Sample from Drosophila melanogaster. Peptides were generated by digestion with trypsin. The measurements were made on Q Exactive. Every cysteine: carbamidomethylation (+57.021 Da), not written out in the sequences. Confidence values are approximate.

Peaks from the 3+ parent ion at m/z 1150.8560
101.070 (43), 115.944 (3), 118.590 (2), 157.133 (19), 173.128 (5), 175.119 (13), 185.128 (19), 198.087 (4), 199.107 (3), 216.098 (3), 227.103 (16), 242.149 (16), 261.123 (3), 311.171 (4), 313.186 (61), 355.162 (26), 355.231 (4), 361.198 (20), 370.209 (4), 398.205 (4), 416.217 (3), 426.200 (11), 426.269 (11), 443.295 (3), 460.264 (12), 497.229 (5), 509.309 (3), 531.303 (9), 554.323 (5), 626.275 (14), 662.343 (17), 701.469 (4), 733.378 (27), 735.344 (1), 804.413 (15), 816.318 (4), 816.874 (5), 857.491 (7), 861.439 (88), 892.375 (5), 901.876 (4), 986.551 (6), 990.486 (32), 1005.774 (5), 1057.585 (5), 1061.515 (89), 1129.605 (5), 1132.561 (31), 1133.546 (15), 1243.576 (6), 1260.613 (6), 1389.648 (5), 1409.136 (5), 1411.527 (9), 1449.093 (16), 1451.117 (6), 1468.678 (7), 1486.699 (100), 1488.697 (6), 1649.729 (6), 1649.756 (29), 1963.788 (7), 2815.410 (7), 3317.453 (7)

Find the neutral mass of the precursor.
Taking the proton mass 1.00728 off the m/z and then multiplying by 3 gives 3449.546 Da.

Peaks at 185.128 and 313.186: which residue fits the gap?
Gap: 128.058 | Match: glutamine (Q) | Residue mass: 128.059

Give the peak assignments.
immonium Q (101.070), a2 (157.133), y1 (175.119), b2 (185.128), internal PE-CO (199.107), internal PE (227.103), internal LQ (242.149), internal YP (261.123), b3 (313.186), internal PEQ (355.162), internal LQL (355.231), y2 (361.198), internal QLQ (370.209), internal PEQA (426.200), b4 (426.269), y3 (460.264), y4 (531.303), b5 (554.323), internal PEQAAE (626.275), y5 (662.343), y6 (733.378), y14-NH3²⁺ (735.344), y7 (804.413), y15-NH3²⁺ (816.874), y8 (861.439), b16-H2O²⁺ (892.375), y9 (990.486), y10 (1061.515), y11 (1132.561), y12-NH3 (1243.576), y12 (1260.613), y13 (1389.648), y26²⁺ (1449.093), y14-H2O (1468.678), y14 (1486.699), y15 (1649.756)

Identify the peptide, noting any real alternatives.
ALQLQGCTTCHVDGMEYPEQAAEGAAMAVWR
Estimated confidence: fairly high

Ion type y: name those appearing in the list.
y1, y2, y3, y4, y5, y6, y7, y8, y9, y10, y11, y12, y13, y14, y15 and y26.

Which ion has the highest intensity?
At m/z 1486.699 the ion is y14, which denotes the last 14 residues (PEQAAEGAAMAVWR), charge 1+.

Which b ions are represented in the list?
b2, b3, b4 and b5.

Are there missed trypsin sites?
Zero.